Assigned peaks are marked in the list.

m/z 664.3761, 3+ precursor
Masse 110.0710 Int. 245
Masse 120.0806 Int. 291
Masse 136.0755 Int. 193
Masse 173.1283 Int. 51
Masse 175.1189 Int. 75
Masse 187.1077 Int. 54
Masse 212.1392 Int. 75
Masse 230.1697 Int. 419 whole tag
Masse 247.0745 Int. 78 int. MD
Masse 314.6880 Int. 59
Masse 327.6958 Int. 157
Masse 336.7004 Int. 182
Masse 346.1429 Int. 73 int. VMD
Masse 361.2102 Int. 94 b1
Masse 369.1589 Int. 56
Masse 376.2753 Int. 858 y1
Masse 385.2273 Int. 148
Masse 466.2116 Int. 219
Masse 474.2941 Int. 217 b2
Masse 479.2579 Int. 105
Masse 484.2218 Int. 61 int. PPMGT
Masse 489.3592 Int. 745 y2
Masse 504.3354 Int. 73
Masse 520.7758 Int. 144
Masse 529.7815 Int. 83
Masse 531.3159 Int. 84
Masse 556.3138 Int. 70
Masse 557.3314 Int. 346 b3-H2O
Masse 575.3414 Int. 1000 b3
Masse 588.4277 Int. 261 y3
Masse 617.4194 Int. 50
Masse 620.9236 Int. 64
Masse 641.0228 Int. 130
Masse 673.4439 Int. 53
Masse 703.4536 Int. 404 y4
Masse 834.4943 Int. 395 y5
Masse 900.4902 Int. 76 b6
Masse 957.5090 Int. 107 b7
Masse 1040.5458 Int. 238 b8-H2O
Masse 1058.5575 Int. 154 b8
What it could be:
* [TMT6plex]-MLTPPMGTVMDVLK[TMT6plex] - very high, 99%
PTMs: a TMT 6/10/11-plex tag on the N-terminus and a TMT 6/10/11-plex tag on K14
Formula: C83[13C]8H157N17[15N]2O23S3
Monoisotopic mass: 1990.1071 Da
Error: -0.3 ppm
Explained intensity: 67%
Bond coverage: 11 of 13
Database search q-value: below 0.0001
Protein: Transforming growth factor-beta-induced protein ig-h3 (Tgfbi, P82198)
Position in protein: 497-510
Neutral mass: 1990.106 Da

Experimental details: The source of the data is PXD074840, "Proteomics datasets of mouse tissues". Species: Mus musculus. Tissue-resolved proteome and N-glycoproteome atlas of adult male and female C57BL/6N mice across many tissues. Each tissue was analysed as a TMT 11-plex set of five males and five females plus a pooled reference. The sample: strain: C57BL/6N; sex: male and female mixed in TMT set. Protease for the digest: trypsin. Spectra were acquired by HCD fragmentation; the instrument was Orbitrap Exploris 240.